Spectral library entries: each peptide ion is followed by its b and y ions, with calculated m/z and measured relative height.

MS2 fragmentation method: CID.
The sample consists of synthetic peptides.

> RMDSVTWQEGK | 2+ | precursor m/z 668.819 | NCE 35
204.1343 | 14.9 = y2
288.1489 | 6.3 = b2
295.1418 | 1.5 = b5 2+
324.1610 | 0.2 = y5 2+
333.1768 | 15.5 = y3
345.6656 | 0.5 = b6 2+
403.1758 | 51.5 = b3
424.2191 | 0.7 = y7 2+
438.7053 | 2.5 = b7 2+
461.2354 | 10.5 = y4
490.2079 | 7.7 = b4
502.7346 | 1.0 = b8 2+
525.2485 | 0.7 = y9 2+
567.2559 | 5.0 = b9 2+
589.2762 | 34.8 = b5
647.3148 | 27.6 = y5
690.3239 | 41.4 = b6
748.3624 | 25.0 = y6
847.4308 | 4.2 = y7
876.4033 | 51.1 = b7
934.4629 | 58.9 = y8
1004.4619 | 75.2 = b8
1049.4899 | 6.4 = y9
1133.5044 | 100.0 = b9
1180.5303 | 7.0 = y10
1190.5259 | 32.2 = b10

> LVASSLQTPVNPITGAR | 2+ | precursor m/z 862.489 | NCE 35
246.1561 | 0.1 = y2
284.1969 | 0.6 = b3
303.1775 | 3.0 = y3
371.2289 | 1.4 = b4
404.2252 | 5.0 = y4
414.2403 | 0.3 = y8 2+
458.2609 | 2.1 = b5
513.2905 | 0.5 = y10 2+
517.3093 | 1.5 = y5
571.3450 | 8.2 = b6
577.3198 | 0.7 = y11 2+
614.3621 | 25.8 = y6
633.8619 | 0.6 = y12 2+
677.3779 | 1.1 = y13 2+
699.4036 | 12.0 = b7
720.8939 | 1.8 = y14 2+
728.4050 | 18.1 = y7
756.4125 | 5.5 = y15 2+
800.4512 | 27.2 = b8
805.9467 | 0.5 = y16 2+
827.4734 | 2.7 = y8
897.5040 | 0.7 = b9
924.5261 | 100.0 = y9
996.5724 | 6.0 = b10
1025.5739 | 49.3 = y10
1110.6154 | 9.4 = b11
1153.6324 | 30.0 = y11
1207.6681 | 0.7 = b12
1266.7164 | 6.3 = y12
1320.7522 | 3.0 = b13
1353.7485 | 3.5 = y13
1421.7998 | 2.2 = b14
1440.7805 | 1.2 = y14
1478.8213 | 0.4 = b15
1511.8176 | 0.9 = y15
1549.8584 | 2.2 = b16

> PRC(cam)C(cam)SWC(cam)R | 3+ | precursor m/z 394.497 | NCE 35
168.0784 | 1.0 = y2 2+
175.1190 | 6.4 = y1
207.5995 | 5.9 = b3 2+
254.1611 | 23.4 = b2
261.1181 | 8.3 = y3 2+
287.6149 | 17.6 = b4 2+
304.6341 | 4.9 = y4 2+
331.1309 | 21.0 = b5 2+
335.1496 | 81.2 = y2
384.6494 | 4.9 = y5 2+
414.1918 | 6.2 = b3
424.1705 | 19.6 = b6 2+
464.6648 | 24.5 = y6 2+
504.1859 | 5.0 = b7 2+
521.2289 | 100.0 = y3
542.7153 | 29.0 = y7 2+
574.2225 | 10.1 = b4
608.2609 | 34.2 = y4
661.2545 | 18.1 = b5
768.2916 | 2.1 = y5
847.3338 | 2.5 = b6
928.3223 | 0.4 = y6
1007.3644 | 0.1 = b7

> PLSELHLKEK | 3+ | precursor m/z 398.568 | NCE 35
138.5813 | 0.2 = y2 2+
147.1128 | 9.4 = y1
202.6288 | 0.3 = y3 2+
211.1441 | 50.8 = b2
259.1708 | 3.8 = y4 2+
276.1554 | 8.7 = y2
298.1761 | 9.9 = b3
339.1845 | 43.2 = b6 2+
395.7265 | 0.1 = b7 2+
404.2504 | 8.8 = y3
427.2187 | 55.7 = b4
448.7636 | 2.8 = y7 2+
517.3344 | 48.5 = y4
524.2953 | 28.3 = b9 2+
540.3028 | 94.5 = b5
548.8217 | 100.0 = y9 2+
654.3933 | 10.9 = y5
677.3617 | 7.2 = b6
767.4774 | 5.3 = y6
790.4457 | 5.0 = b7
896.5200 | 1.0 = y7
918.5407 | 0.5 = b8
983.5520 | 0.2 = y8

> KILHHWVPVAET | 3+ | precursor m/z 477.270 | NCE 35
178.1388 | 0.1 = b3 2+
242.1863 | 0.6 = b2
249.1081 | 1.4 = y2
315.1977 | 3.7 = b5 2+
320.1452 | 0.7 = y3
355.2704 | 8.5 = b3
408.2374 | 7.0 = b6 2+
419.2137 | 0.2 = y4
457.7716 | 11.7 = b7 2+
492.3293 | 5.3 = b4
506.2980 | 1.3 = b8 2+
516.2664 | 1.2 = y5
538.2696 | 15.4 = y9 2+
555.8322 | 11.1 = b9 2+
591.3508 | 20.3 = b10 2+
594.8116 | 0.2 = y10 2+
615.3348 | 0.2 = y6
629.3882 | 2.2 = b5
651.3537 | 1.0 = y11 2+
655.8720 | 100.0 = b11 2+
801.4141 | 0.1 = y7
815.4675 | 0.6 = b6
914.5359 | 0.9 = b7
1075.5320 | 0.1 = y9
1181.6942 | 0.1 = b10

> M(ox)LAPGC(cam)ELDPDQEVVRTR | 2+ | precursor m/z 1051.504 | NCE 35
332.1638 | 0.3 = b3
429.2166 | 0.3 = b4
432.2677 | 0.8 = y3
486.2381 | 0.9 = b5
550.2964 | 2.2 = y9 2+
630.4045 | 2.2 = y5
646.2687 | 0.5 = b6
664.3519 | 0.3 = y11 2+
759.4471 | 1.4 = y6
775.3113 | 3.3 = b7
808.8885 | 1.7 = y13 2+
837.3992 | 0.9 = y14 2+
885.9256 | 7.3 = y15 2+
887.5057 | 30.1 = y7
888.3954 | 12.5 = b8
921.4442 | 5.5 = y16 2+
964.4481 | 2.8 = b17 2+
977.9862 | 7.6 = y17 2+
1002.5327 | 1.6 = y8
1003.4223 | 37.0 = b9
1099.5854 | 100.0 = y9
1100.4751 | 42.6 = b10
1214.6124 | 0.8 = y10
1215.5021 | 7.5 = b11
1327.6964 | 1.9 = y11
1472.6031 | 0.3 = b13
1670.7400 | 0.4 = b15
1770.8439 | 0.4 = y15
1826.8412 | 0.1 = b16
1841.8810 | 0.2 = y16
1927.8888 | 0.7 = b17

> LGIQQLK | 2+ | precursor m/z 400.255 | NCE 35
147.1128 | 6.8 = y1
171.1128 | 7.4 = b2
258.6606 | 0.1 = y4 2+
260.1969 | 7.0 = y2
284.1969 | 4.5 = b3
315.2027 | 100.0 = y5 2+
343.7134 | 3.6 = y6 2+
388.2554 | 9.2 = y3
412.2554 | 2.1 = b4
516.3140 | 30.8 = y4
540.3140 | 3.6 = b5
629.3981 | 21.3 = y5
653.3981 | 8.1 = b6
686.4196 | 34.3 = y6

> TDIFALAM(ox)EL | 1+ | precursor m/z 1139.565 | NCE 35
330.1660 | 0.3 = b3
408.1799 | 1.9 = y3
477.2344 | 0.4 = b4
479.2170 | 3.7 = y4
548.2715 | 4.6 = b5
592.3011 | 9.5 = y5
661.3555 | 16.6 = b6
663.3382 | 10.8 = y6
732.3926 | 24.5 = b7
810.4066 | 10.2 = y7
879.4280 | 36.7 = b8
923.4907 | 3.7 = y8
1008.4706 | 100.0 = b9
1038.5176 | 0.2 = y9